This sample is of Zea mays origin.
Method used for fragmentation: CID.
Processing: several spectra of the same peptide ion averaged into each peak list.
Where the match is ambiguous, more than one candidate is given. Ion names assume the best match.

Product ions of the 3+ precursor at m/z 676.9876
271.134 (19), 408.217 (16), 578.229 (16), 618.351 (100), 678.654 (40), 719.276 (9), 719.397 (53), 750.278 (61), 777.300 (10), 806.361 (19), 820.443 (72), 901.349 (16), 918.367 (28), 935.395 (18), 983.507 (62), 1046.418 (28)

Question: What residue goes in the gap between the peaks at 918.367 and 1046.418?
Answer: The distance between the peaks is 128.051, which fits the residue mass of glutamine (Q), 128.059.

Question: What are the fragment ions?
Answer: {"271.134": "b3", "408.217": "y3", "578.229": "b5", "618.351": "y5", "719.397": "y6", "750.278": "b7", "806.361": "y14++", "820.443": "y7", "918.367": "b9", "983.507": "y8", "1046.418": "b10"}

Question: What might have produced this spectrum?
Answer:
  AQAFC[Carbamidomethyl]DGPAQYTTPINFK, probability 99%

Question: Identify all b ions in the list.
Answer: b3, b5, b7, b9 and b10.

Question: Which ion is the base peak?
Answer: That peak, m/z 618.351, is y5: the last 5 residues (PINFK), charge 1+.

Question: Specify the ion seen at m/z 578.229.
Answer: Identity of m/z 578.229: b5 - the first 5 residues (AQAFC), charge 1+.